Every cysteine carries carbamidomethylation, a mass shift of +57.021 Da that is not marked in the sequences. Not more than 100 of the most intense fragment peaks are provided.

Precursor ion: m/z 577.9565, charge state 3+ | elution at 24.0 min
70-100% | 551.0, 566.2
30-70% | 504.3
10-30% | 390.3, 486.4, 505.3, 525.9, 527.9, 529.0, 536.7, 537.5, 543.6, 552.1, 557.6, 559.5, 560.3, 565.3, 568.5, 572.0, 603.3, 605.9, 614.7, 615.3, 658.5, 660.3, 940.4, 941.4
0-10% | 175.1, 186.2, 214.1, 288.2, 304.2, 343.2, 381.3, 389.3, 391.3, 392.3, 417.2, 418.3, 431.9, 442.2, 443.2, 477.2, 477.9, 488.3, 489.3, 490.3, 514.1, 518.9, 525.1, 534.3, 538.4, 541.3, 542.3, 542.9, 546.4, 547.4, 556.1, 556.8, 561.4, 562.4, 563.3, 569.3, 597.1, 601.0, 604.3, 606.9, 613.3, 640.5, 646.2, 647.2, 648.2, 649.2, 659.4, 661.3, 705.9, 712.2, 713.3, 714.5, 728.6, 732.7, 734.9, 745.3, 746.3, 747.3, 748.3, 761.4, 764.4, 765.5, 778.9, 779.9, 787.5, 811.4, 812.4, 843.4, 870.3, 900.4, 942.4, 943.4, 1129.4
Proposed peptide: SAIRDDPDTTGVSIER
Match confidence: secure
Cleavages seen: 10 of 15; Observed mass: 1730.848 Da; Residues the ladder does not order: S1-A2, I3-P7
Peak assignments: {"175.1": "y1", "304.2": "y2", "417.2": "y3", "418.3": "y3 iso1", "431.9": "y8++", "486.4": "b9++", "489.3": "y9++", "504.3": "y4", "505.3": "y4 iso1", "527.9": "b10-H2O++", "536.7": "b10++", "565.3": "b11++", "572.0": "parent-H2O+++", "603.3": "y5", "604.3": "y5 iso1", "605.9": "b12-H2O++", "614.7": "b12++", "658.5": "b13++ or b6", "660.3": "y6", "661.3": "y6 iso1", "761.4": "y7", "787.5": "y14++", "870.3": "b8"}

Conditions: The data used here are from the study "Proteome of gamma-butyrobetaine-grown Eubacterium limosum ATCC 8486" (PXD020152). Species: Eubacterium limosum. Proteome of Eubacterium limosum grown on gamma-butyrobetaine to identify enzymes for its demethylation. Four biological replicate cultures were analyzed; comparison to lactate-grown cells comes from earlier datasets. Cells lysed (RIPA, urea/thiourea), TCA precipitated, reduced, alkylated, trypsin digested; online 2D LC (high-pH C18 in 8 fractions, then low-pH C18) on Orbitrap Fusion, data-dependent MS/MS. The sample: strain: ATCC 8486; genome: CP019962.1; material: cells; treatment: gamma-butyrobetaine as growth substrate; dose: 50 mM; medium: defined anaerobic low salt medium. Enzyme: trypsin. Run on Orbitrap Fusion. Expect fragment mass errors of up to 0.5 m/z.